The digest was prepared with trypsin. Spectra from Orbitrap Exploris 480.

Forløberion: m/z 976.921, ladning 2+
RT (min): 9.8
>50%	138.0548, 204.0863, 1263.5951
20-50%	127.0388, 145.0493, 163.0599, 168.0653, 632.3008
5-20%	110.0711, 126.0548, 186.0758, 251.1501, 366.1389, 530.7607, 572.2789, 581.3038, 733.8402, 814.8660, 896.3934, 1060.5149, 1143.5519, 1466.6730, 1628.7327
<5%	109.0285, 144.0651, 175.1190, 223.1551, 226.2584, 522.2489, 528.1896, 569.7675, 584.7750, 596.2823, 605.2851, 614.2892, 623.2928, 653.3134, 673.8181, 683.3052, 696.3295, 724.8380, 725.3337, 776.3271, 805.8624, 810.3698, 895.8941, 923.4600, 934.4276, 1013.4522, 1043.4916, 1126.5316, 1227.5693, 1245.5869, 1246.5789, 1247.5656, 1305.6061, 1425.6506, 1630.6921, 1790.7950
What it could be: {"HLN(HexNAc2Hex3)DTFSAR": "90%"}
Elemental formula: C79H125N17O40
Calculated monoisotopic mass: 1951.8270 Da
Share of listed intensity explained: 70%
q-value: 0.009
Measured neutral mass: 1951.827 Da
Stretches of unproven order: T5-A8
Annotation:
110.07  imm(H)
138.05  HexNAc fragment
144.07  HexNAc fragment
168.07  HexNAc-2H2O
175.12  y1
186.08  HexNAc-H2O
204.09  HexNAc
223.16  a2
251.15  b2
366.14  HexHexNAc
528.19  Hex2HexNAc
530.76  Y0(2+)
581.30  y5
632.30  Y1(2+)
696.33  y6
733.84  Y2(2+)
810.37  y7
814.87  Y3(2+)
895.89  Y4(2+)
896.39  Y4(2+) 13C
923.46  y8
1060.51  Y0
1263.60  Y1
1466.67  Y2
1628.73  Y3
1790.80  Y4